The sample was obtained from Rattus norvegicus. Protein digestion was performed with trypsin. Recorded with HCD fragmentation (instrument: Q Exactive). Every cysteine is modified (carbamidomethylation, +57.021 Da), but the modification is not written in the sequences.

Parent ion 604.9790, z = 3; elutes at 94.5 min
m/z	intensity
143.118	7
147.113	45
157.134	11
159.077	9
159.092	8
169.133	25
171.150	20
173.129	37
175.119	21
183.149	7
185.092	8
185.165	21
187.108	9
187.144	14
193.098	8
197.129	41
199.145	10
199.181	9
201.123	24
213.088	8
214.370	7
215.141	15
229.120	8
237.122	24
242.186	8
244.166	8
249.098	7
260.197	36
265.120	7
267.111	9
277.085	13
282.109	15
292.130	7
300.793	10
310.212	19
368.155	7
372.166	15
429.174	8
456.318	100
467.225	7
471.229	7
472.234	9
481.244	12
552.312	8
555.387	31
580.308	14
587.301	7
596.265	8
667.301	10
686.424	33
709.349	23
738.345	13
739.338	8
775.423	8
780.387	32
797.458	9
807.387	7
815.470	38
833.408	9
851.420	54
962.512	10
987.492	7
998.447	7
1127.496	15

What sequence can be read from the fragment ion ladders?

In neutral form, the 3+ precursor at m/z 604.9790 has a mass of 1811.915 Da.

In the y series, reading runs from the C-terminus and begins at water plus a proton (19.018):
y1 147.113: +128.095 = K
y2 260.197: +113.084 = L/I
y4 456.318: +196.121 = a gap that fits P + V (order open)
y5 555.387: +99.069 = V
y6 686.424: +131.037 = M
y7 815.470: +129.046 = E
y8 962.512: +147.042 = M(+15.99)
Step from the last y ion to MH+: 850.41 = an unread stretch

The b-ion series, read from the N-terminus, with a start of 1.007 (one proton):
b2 215.141: +214.134 = a gap that fits L/I + T (order open)
b4 481.244: +266.103 = a gap that fits E + H (order open)
b5 580.308: +99.064 = V
b6 709.349: +129.041 = E
b7 780.387: +71.038 = A
b8 851.420: +71.033 = A
b9 998.447: +147.027 = M(+15.99)
b10 1127.496: +129.049 = E

Putting the steps together: [gap 214.134][gap 266.103]VEAAM(ox)EMV[gap 196.121]LK. This is not a full sequence. L is written for L/I.

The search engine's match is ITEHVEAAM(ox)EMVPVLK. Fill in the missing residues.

214.134 = IT (calculated 214.132)
266.103 = EH (calculated 266.102)
196.121 = PV (calculated 196.121)
Whole peptide: calculated 1811.916 Da, measured 1811.915.

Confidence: 99%
Peak annotations:
m/z 147.113: y1
m/z 260.197: y2
m/z 456.318: y4
m/z 555.387: y5
m/z 686.424: y6
m/z 815.470: y7
m/z 962.512: y8
m/z 215.141: b2
m/z 481.244: b4
m/z 580.308: b5
m/z 709.349: b6
m/z 780.387: b7
m/z 851.420: b8
m/z 998.447: b9
m/z 1127.496: b10
m/z 242.186: y2-H2O
m/z 797.458: y7-H2O
m/z 197.129: b2-H2O
m/z 833.408: b8-H2O
m/z 187.144: a2
m/z 552.312: a5
m/z 201.123: VE-CO internal
m/z 229.120: VE internal
m/z 249.098: EH-H2O internal
m/z 267.111: EH internal
m/z 277.085: M(ox)E internal
m/z 310.212: PVL internal
m/z 368.155: TEH internal
m/z 467.225: TEHV internal